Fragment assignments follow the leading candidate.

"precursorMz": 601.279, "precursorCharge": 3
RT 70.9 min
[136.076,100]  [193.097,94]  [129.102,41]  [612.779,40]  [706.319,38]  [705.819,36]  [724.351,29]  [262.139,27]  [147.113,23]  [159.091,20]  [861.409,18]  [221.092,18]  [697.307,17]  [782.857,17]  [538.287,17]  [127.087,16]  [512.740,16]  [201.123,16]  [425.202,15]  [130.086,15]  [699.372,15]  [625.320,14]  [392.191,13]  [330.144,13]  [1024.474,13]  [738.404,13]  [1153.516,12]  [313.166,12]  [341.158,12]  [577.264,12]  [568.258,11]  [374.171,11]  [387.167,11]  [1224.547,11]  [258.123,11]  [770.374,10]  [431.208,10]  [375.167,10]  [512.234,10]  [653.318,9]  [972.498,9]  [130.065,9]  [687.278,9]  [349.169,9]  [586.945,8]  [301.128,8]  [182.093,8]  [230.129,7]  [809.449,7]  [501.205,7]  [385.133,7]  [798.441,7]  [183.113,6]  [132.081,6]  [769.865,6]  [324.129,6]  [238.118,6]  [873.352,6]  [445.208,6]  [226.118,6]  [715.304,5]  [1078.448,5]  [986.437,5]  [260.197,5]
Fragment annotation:
y(1)	147.113
y(2)	262.139
y(3)	425.202
y(4)	538.287
y(5)	653.318
y(6)	724.351
y(7)	861.409
y(7)^2+	431.208
y(8)	1024.474
y(8)^2+	512.740
y(9)	1153.516
y(9)^2+	577.264
y(10)	1224.547
y(10)^2+	612.779
y(11)^2+	705.819
y(12)^2+	769.865
b(3)	392.191
y(1)-H2O	129.102
y(1)-NH3	130.086
y(9)-H2O^2+	568.258
y(11)-NH3^2+	697.307
b(3)-NH3	375.167
int(WA-CO)	230.129
int(WA)	258.123
int(YH)	301.128
int(HAD)	324.129
int(WAE)	387.167
int(AEYH)	501.205
imm Y	136.076
imm W	159.091
y(11)^2+ iso1	706.319
Top candidate: [Carbamyl]-GYKWAEYHADIYDK
Assignment confidence: near certain
Modifications: carbamylation on the N-terminus | Monoisotopic mass: 1800.8107 Da | Backbone bonds with an ion: 12 of 13 | Source protein: 14 kDa phosphohistidine phosphatase (PHPT1, Q9NRX4) | Position in protein: 46-59 | Species: Homo sapiens | Measured neutral mass: 1800.815 Da | Order not fixed by the main ion series: G1-Y2
Likely interfering peptide: EVYALLYSDK (2+, m/z 600.81): y(3) 349.169, y(4) 512.234, y(5) 625.320, y(6) 738.404, y(8) 972.498

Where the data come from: Origin (species): Homo sapiens. Recorded for this sample: strain: LoVo. Digested with trypsin. Peptide fragmentation: HCD.